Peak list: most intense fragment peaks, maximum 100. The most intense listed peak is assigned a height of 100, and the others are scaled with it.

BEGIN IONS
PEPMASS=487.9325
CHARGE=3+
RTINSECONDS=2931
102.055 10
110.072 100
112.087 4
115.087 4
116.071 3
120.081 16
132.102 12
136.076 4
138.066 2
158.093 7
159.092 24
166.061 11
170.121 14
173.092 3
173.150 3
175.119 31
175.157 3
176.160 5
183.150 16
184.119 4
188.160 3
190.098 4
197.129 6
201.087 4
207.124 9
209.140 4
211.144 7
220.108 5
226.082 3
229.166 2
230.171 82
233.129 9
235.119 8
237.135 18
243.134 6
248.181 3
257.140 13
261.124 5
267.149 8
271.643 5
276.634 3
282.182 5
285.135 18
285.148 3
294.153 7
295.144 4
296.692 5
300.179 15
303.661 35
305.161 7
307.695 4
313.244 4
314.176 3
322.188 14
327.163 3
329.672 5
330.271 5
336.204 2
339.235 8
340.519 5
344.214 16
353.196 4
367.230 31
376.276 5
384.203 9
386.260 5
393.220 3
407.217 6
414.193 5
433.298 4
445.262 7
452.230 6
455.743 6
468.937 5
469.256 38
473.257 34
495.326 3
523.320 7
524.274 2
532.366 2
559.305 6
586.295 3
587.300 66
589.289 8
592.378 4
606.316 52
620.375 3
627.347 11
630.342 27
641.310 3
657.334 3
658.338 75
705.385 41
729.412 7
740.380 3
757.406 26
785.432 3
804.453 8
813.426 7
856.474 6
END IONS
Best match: [+229.1629]-NENAVVHFFR (0.99)
Error: +2.0 ppm; Intensity explained: 68%; Backbone bonds with an ion: 9 of 9; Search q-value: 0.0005; From protein: Myelin basic protein (mbpa, A0A669C4Z4); Residues: 61-70; Protein's organism: Oreochromis niloticus; Specificity: one end was not made by the enzyme
Assigned peaks: 110.072 Imm-H; 230.171 tag ion; 658.338 b4; 587.300 b3; 606.316 y4; 705.385 y5; 469.256 y3; 303.661 y4^2+; 473.257 b2; 175.119 y1; 630.342 a4; 757.406 b5; 285.135 int HF; 237.135 int VH; 120.081 Imm-F; 344.214 b1; 322.188 y2; 257.140 int HF-CO; 102.055 Imm-E; 384.203 int VHF; 267.149 int FF-CO; 589.289 y4-NH3; 804.453 y6; 729.412 a5; 158.093 y1-NH3; 445.262 a2; 305.161 y2-NH3; 559.305 a3; 856.474 b6; 452.230 y3-NH3; 295.144 int FF; 112.087 Imm-R-NH3; 209.140 int VH-CO; 353.196 y5^2+; 740.380 b5-NH3; 641.310 b4-NH3; 336.204 int VVH

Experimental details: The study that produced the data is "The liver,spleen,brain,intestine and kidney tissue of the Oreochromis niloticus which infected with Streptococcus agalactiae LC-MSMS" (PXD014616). Taxonomy: Oreochromis niloticus niloticus. Conditions of this sample: fraction: 5. Protein cleavage by trypsin. Fragmentation by HCD; spectra measured on Q Exactive.